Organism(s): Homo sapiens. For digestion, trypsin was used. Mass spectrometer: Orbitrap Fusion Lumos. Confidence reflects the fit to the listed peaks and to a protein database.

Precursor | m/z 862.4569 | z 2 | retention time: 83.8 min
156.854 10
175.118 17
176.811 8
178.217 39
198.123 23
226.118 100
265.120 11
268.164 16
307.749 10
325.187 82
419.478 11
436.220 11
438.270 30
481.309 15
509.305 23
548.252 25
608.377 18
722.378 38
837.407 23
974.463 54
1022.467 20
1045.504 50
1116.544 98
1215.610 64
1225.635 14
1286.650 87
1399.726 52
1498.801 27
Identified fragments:
* 175.118 = y1
* 198.123 = a2
* 226.118 = b2
* 325.187 = b3
* 438.270 = b4
* 481.309 = a5
* 509.305 = b5
* 608.377 = b6
* 722.378 = y6
* 837.407 = y7
* 974.463 = y8
* 1045.504 = y9
* 1116.544 = y10
* 1215.610 = y11
* 1286.650 = y12
* 1399.726 = y13
* 1498.801 = y14
Peptide call: PQVLAVAAHDVGEYVR - almost certain
Mods: none
Calculated monoisotopic mass: 1722.9053 Da
Precursor mass error: -3.5 ppm
Species: Homo sapiens
Residues the ladder does not order: P1-Q2, V11-V15